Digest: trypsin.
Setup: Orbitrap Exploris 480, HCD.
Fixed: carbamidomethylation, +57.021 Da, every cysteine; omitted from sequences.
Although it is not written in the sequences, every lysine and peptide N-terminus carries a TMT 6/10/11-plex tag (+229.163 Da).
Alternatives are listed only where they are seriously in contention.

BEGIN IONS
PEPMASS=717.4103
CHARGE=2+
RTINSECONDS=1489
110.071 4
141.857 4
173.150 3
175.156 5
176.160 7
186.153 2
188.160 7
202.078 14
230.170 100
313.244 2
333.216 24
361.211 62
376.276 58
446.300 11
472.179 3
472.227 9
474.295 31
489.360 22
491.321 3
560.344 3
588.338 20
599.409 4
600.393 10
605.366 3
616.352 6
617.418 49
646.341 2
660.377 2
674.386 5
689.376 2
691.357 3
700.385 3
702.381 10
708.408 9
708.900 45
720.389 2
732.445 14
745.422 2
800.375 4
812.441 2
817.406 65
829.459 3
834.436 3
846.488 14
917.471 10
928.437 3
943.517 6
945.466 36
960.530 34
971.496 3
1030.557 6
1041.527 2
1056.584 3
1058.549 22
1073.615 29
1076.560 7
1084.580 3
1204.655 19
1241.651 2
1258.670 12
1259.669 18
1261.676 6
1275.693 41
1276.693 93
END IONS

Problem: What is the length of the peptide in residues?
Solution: Residues: 8.

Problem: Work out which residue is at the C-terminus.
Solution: Lysine, K.

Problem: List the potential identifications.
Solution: MINNDQIK
Assignment confidence: 0.99

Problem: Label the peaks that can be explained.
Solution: tag ion 230.17, b5 817.41, b1 361.21, y1 376.28, y3 617.42, precursor-NH3 2+ 708.90, b6 945.47, y6 960.53, b2 474.30, y7 1073.62, a1 333.22, b7 1058.55, y2 489.36, b3 588.34, y5 846.49, y4 732.45, a2 446.30, b4 702.38, a6 917.47, y3-NH3 600.39, precursor-H2O 2+ 708.41, a7 1030.56, a4 674.39, b5-NH3 800.38, y3-H2O 599.41, y5-NH3 829.46, a3 560.34, y7-NH3 1056.58, internal-NNDQ 472.18, b6-NH3 928.44, b7-NH3 1041.53

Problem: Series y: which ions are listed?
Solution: y1, y2, y3, y4, y5, y6 and y7.

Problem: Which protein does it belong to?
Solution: Peptide chain release factor 2 (prfB, A0A5R9PND7, Chryseobacterium indologenes), residues 1 to 8.

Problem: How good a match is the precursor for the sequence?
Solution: Calculated m/z 717.4130 implies an error of -3.7 ppm.

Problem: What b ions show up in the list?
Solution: b1, b2, b3, b4, b5, b6 and b7.